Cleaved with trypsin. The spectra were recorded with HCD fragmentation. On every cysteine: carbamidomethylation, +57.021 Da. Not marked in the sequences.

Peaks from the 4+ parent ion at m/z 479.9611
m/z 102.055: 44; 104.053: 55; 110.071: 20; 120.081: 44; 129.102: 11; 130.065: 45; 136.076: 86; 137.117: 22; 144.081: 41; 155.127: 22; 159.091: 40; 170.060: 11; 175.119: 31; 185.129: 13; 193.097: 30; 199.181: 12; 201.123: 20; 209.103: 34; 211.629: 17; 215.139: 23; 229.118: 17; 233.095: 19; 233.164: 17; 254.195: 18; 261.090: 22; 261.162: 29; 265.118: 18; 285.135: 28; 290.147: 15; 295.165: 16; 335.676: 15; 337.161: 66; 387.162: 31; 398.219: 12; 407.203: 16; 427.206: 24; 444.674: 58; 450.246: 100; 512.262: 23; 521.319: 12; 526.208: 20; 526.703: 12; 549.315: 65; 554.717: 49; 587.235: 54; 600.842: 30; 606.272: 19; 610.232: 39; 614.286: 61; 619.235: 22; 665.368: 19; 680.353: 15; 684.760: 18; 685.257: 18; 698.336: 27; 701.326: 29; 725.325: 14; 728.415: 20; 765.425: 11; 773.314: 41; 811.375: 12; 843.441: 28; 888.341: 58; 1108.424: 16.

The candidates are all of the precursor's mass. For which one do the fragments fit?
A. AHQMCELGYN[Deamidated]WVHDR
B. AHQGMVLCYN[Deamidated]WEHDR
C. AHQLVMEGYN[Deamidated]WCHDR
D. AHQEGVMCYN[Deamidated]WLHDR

Option C, AHQLVMEGYN[Deamidated]WCHDR. b and y ions matched in the spectrum: 6 for A, 5 for B, 18 for C and 5 for D.

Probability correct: 99%
Labelled peaks: 102.055 is imm E, 104.053 is imm M, 110.071 is imm H, 136.076 is imm Y, 159.091 is imm W, 175.119 is y1, 209.103 is b2, 233.095 is internal-ME-CO, 261.090 is internal-ME, 290.147 is y2, 337.161 is b3, 387.162 is y5^2+, 427.206 is y3, 444.674 is y6^2+, 450.246 is b4, 521.319 is a5, 526.208 is y7^2+, 549.315 is b5, 554.717 is y8^2+, 587.235 is y4, 610.232 is y9-H2O^2+, 619.235 is y9^2+, 680.353 is b6, 684.760 is y10^2+, 685.257 is y10^2+ M+1, 773.314 is y5, 888.341 is y6, 1108.424 is y8